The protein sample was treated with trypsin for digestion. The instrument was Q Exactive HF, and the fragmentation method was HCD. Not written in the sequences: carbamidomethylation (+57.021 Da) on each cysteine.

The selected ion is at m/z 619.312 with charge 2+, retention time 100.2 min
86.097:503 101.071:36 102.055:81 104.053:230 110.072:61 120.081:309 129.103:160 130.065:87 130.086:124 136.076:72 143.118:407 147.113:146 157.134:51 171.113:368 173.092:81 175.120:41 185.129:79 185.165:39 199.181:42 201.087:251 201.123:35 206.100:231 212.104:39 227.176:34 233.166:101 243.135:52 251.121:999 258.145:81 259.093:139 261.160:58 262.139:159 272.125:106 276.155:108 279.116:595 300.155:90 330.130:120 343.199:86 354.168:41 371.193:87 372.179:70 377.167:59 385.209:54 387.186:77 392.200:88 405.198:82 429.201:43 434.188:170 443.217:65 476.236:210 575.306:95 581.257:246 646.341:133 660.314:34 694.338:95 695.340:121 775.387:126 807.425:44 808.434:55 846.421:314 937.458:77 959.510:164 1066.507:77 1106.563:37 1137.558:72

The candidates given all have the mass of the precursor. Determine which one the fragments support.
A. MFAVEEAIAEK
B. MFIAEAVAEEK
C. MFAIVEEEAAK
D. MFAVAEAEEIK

B, which is MFIAEAVAEEK. Looking at matched b and y ions, we get 5 for A, 12 for B, 5 for C and 4 for D.

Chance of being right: 99%
Fragment ions:
251.121: a2
279.116: b2
86.097: imm L/I
143.118: int(AV-CO)
171.113: int(AV)
846.421: y8
120.081: imm F
201.087: int(AE)
104.053: imm M
476.236: y4
959.510: y9
129.103: y1-H2O
147.113: y1
259.093: int(EE)
646.341: y6
775.387: y7
130.086: y1-NH3
330.130: int(AEE)
276.155: y2
272.125: int(AEA)
233.166: int(FI-CO)
575.306: y5
300.155: int(EAV)
392.200: b3
371.193: int(AEAV)
405.198: y3
102.055: imm E
258.145: y2-H2O
173.092: int(AE-CO)
185.129: int(IA)
387.186: y3-H2O
261.160: int(FI)
385.209: int(IAEA)
157.134: int(IA-CO)
429.201: int(VAEE)
1106.563: y10